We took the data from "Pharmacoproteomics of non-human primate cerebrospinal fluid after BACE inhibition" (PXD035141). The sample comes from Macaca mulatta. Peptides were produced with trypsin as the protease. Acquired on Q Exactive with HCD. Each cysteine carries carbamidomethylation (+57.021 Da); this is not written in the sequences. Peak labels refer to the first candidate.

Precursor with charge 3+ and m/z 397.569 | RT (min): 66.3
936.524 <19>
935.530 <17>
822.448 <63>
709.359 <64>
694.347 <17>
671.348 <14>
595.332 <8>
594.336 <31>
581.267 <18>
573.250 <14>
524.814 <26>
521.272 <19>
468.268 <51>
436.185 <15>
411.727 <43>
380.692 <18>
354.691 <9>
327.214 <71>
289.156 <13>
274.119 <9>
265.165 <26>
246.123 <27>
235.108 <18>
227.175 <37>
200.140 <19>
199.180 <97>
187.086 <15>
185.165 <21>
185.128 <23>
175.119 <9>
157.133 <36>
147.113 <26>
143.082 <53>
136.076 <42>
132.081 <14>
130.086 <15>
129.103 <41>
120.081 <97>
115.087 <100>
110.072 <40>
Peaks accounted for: y1 +K (147.113) | y4 +QYR (594.336) | y5 +D (709.359) | y6 +L (822.448) | y6(2+) (411.727) | y7 +L (935.530) | y7(2+) (468.268) | y8(2+) +L (524.814) | b2 +AA (143.082) | y1-18 (129.103) | y1-17 (130.086) | y4-17(2+) (289.156) | a2 (115.087) | internal AL-28 (157.133) | internal AL (185.128) | internal LL-28 (199.180) | internal LL (227.175) | imm(Y) (136.076)
Plausible peptides: {"AALLLDQYRK": "99%"}
Mods: none
Calculated monoisotopic mass: 1189.6819 Da
Matched intensity: 60%
Bond coverage: 6 of 9
Observed mass: 1189.685 Da